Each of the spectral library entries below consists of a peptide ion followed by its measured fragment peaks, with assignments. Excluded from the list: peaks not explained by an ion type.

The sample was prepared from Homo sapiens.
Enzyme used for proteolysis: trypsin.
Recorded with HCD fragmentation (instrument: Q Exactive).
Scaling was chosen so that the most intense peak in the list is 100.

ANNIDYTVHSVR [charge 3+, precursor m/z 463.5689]
- 976.482 | 35 y8,
- 861.455 | 27 y7,
- 698.399 | 31 y6,
- 597.351 | 28 y5,
- 498.278 | 100 y4,
- 361.217 | 31 y3,
- 340.695 | 17 y6-H2O++,
- 249.643 | 29 y4++,
- 186.088 | 28 b2,
- 175.119 | 70 y1,
- 172.108 | 39 y3-H2O++,
- 169.060 | 28 b2-NH3
ID confidence: confident

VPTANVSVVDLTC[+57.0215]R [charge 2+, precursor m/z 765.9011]
- 1334.675 | 37 y12,
- 1233.616 | 31 y11,
- 1162.591 | 29 y10,
- 1048.537 | 34 y9,
- 949.475 | 100 y8,
- 862.437 | 28 y7,
- 763.377 | 29 y6,
- 664.307 | 20 y5,
- 582.323 | 4 b6,
- 549.279 | 45 y4,
- 483.256 | 37 b5,
- 466.233 | 5 b5-NH3,
- 465.247 | 5 b5-H2O,
- 455.261 | 15 a5,
- 436.195 | 8 y3,
- 384.187 | 42 PTAN internal,
- 369.214 | 5 b4,
- 335.148 | 4 y2,
- 318.125 | 4 y2-NH3,
- 298.175 | 17 b3,
- 280.165 | 4 b3-H2O,
- 270.145 | 24 PTA internal,
- 252.134 | 21 PTA-H2O internal,
- 214.117 | 3 NV internal,
- 199.107 | 23 PT internal,
- 197.128 | 32 b2,
- 181.097 | 23 PT-H2O internal,
- 175.119 | 14 y1,
- 171.113 | 28 PT-CO internal,
- 169.133 | 24 a2,
- 158.092 | 3 y1-NH3
ID confidence: confident